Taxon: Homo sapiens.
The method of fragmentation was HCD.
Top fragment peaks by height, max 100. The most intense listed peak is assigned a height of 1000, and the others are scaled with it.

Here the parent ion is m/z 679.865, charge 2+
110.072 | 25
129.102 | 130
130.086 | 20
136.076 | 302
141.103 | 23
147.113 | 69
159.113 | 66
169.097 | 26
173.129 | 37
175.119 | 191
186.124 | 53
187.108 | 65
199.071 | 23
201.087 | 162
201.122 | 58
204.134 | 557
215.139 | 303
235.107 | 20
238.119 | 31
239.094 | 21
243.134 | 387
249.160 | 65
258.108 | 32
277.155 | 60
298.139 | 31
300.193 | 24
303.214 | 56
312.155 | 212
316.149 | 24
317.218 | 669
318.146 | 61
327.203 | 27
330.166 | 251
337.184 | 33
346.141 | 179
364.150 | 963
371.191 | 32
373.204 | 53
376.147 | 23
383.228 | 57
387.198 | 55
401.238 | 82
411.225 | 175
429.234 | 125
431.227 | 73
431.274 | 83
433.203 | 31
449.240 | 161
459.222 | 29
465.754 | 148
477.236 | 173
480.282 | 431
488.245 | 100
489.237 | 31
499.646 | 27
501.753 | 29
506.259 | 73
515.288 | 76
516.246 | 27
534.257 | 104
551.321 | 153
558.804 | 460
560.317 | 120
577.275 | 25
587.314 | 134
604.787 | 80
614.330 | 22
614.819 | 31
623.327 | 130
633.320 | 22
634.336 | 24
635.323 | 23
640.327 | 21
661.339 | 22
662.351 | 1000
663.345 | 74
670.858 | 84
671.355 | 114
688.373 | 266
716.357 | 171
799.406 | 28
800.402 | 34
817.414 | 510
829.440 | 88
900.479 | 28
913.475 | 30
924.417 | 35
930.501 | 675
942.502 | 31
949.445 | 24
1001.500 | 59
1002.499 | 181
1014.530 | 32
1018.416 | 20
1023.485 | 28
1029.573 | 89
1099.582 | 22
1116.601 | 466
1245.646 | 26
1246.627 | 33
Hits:
  LESVIEQEQKR: 0.99
Mods: none | Explained intensity: 40% | Observed mass: 1357.715 Da | Residues whose order the peaks leave open: none
Fragment matches:
m/z 930.501: y7
m/z 817.414: y6
m/z 1116.601: y9
m/z 558.804: y9²⁺
m/z 243.134: b2
m/z 215.139: a2
m/z 688.373: y5
m/z 330.166: b3
m/z 312.155: b3-H2O
m/z 175.119: y1
m/z 411.225: b4-H2O
m/z 465.754: y7²⁺
m/z 623.327: y10²⁺
m/z 429.234: b4
m/z 560.317: y4
m/z 671.355: b6
m/z 1029.573: y8
m/z 670.858: precursor-H2O²⁺
m/z 431.274: y3
m/z 401.238: a4
m/z 515.288: y8²⁺
m/z 303.214: y2
m/z 371.191: int IEQ
m/z 298.139: int ESV-H2O
m/z 913.475: y7-NH3
m/z 1245.646: y10
m/z 300.193: int SVI
m/z 316.149: int ESV
m/z 1099.582: y9-NH3